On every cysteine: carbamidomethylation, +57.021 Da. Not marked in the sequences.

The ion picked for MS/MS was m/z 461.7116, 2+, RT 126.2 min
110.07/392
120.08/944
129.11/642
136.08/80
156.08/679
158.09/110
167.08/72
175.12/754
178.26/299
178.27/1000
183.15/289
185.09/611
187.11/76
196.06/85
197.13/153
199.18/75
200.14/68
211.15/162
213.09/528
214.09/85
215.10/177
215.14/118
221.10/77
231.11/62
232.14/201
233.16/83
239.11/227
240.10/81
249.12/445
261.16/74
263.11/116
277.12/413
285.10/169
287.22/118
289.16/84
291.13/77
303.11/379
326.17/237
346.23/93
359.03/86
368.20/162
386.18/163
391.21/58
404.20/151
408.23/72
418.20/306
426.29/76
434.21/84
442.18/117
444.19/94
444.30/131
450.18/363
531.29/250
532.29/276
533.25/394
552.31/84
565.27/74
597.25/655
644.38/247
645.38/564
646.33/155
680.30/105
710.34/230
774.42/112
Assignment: DPIFFM(ox)H, 99%
Modified residues: oxidation on M6
Molecular formula: C44H59N9O11S
Share of listed intensity explained: 40%
Bonds covered: 6 of 6
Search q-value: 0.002
Protein's organism: Rhizobium etli
Precursor neutral mass: 921.409 Da
Residues whose order the peaks leave open: none
Assignments: 156.08 [y1 +H], 303.11 [y2 +M(ox)], 450.18 [y3 +F], 597.25 [y4 +F], 710.34 [y5 +I], 404.20 [y6++ +P], 213.09 [b2 +DP], 326.17 [b3 +I], 239.11 [y2-CH4SO], 285.10 [y2-H2O], 386.18 [y3-CH4SO], 533.25 [y4-CH4SO], 185.09 [a2], 408.23 [int. IFF], 110.07 [immonium H], 120.08 [immonium F]

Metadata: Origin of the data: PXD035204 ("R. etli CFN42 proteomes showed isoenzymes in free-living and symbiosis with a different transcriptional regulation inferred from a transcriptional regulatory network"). Species sampled: Rhizobium etli CFN 42. Recorded for this sample: strain: CFN42; material: bacteroids from root nodules; setting: symbiosis with Phaseolus vulgaris; time: 18 days post-inoculation. The peptides result from digestion with trypsin. Instrument = LTQ; fragmentation = HCD.